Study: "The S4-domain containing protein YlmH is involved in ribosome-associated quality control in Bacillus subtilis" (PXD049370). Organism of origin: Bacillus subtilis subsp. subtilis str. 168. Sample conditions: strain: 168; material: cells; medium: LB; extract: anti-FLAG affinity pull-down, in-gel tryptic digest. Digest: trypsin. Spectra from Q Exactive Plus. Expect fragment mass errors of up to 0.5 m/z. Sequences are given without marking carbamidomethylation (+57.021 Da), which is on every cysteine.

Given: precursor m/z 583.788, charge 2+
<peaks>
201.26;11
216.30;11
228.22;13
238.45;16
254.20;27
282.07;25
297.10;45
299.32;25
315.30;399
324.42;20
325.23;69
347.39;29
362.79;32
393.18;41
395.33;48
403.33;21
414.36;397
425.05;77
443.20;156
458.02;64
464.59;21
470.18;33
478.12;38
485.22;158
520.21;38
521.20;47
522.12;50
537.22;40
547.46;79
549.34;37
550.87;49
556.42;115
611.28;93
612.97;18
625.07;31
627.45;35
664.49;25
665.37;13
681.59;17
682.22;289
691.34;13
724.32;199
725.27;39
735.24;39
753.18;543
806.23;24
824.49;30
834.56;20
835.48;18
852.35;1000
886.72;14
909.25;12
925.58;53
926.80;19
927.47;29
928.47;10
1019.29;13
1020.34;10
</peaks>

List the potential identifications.
[Gln->pyro-Glu]-QEDSPAAAVPAK - very strong, 99%

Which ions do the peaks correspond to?
315.30 (y3) | 414.36 (y4) | 485.22 (y5) | 556.42 (y6) | 627.45 (y7) | 724.32 (y8) | 362.79 (y8^2) | 443.20 (b4) | 611.28 (b6) | 682.22 (b7) | 753.18 (b8) | 852.35 (b9) | 297.10 (y3-H2O) | 425.05 (b4-H2O) | 522.12 (b5-H2O) | 735.24 (b8-H2O) | 725.27 (y8 iso1)

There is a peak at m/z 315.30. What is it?
m/z 315.30 is due to y3, that is, the last 3 residues (PAK), charge 1+.